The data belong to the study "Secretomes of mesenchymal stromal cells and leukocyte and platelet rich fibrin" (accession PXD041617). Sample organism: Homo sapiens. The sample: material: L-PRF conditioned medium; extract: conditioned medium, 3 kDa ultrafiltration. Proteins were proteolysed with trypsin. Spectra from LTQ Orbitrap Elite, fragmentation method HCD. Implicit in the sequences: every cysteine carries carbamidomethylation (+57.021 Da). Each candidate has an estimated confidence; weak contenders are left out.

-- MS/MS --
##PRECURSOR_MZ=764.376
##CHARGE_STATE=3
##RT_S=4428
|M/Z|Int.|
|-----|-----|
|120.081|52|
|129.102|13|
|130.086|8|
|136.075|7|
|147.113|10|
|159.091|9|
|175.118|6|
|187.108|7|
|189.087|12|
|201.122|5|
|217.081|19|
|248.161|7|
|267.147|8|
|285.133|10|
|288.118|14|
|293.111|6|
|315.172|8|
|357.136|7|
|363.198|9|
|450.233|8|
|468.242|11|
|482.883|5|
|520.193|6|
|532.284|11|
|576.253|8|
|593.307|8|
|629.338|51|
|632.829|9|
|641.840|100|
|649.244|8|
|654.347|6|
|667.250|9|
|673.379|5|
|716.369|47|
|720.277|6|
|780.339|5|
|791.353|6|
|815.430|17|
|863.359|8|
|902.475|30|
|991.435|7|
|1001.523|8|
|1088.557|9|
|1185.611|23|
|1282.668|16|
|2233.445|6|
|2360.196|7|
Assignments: 175.118 = y1 +R | 532.284 = y5 | 629.338 = y6 +P | 315.172 = y6^2 | 716.369 = y7 +S | 815.430 = y8 +V | 902.475 = y9 +S | 1001.523 = y10 +V | 1088.557 = y11 +S | 1185.611 = y12 +P | 593.307 = y12^2 | 1282.668 = y13 +P | 641.840 = y13^2 | 217.081 = b2 +SE | 288.118 = b3 +A | 667.250 = b6 +SYE | 780.339 = b7 +L | 632.829 = y13-H2O^2 | 357.136 = b4-H2O | 649.244 = b6-H2O | 991.435 = b9-H2O | 189.087 = a2 | 187.108 = internal-SV | 293.111 = internal-YE | 468.242 = internal-PPSVS | 136.075 = immonium Y
Ranking:
* SEASYELTQPPSVSVSPGQTAR: very high
PTMs: none
Chemical formula: C97H155N27O37
Calculated mass: 2290.1077 Da
Explained intensity: 69%
Cleavages seen: 14 of 21
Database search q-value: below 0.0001
Observed mass: 2290.106 Da
Residues whose order the peaks leave open: S1-E2, S4-E6, T8-Q9, G18-A21